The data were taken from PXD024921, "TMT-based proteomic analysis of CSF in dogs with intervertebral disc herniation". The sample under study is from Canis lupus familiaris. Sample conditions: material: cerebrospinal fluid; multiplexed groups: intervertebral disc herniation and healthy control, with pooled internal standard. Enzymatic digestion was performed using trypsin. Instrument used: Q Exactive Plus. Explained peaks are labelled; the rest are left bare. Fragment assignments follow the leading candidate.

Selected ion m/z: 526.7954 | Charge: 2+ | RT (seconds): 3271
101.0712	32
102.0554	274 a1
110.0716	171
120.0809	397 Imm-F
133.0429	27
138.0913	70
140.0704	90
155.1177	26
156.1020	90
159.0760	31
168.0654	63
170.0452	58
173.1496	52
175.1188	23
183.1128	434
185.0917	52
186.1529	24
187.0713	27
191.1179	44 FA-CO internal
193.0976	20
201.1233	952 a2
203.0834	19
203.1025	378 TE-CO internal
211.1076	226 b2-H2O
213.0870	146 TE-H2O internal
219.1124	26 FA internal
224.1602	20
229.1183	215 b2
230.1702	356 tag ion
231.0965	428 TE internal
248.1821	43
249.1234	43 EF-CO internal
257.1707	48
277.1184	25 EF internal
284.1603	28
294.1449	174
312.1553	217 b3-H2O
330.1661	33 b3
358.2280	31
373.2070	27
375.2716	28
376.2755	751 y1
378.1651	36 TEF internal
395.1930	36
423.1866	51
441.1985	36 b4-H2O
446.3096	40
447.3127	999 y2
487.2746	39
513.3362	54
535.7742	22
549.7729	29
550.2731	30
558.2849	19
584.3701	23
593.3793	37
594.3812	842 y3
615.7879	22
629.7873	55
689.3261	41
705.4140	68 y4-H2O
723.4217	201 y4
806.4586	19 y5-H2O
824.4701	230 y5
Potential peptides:
* EVTEFAK[+229.1629], confident
Precursor error: +0.9 ppm | Measured neutral mass: 1051.576 Da | Order not shown by the fragments: E1-V2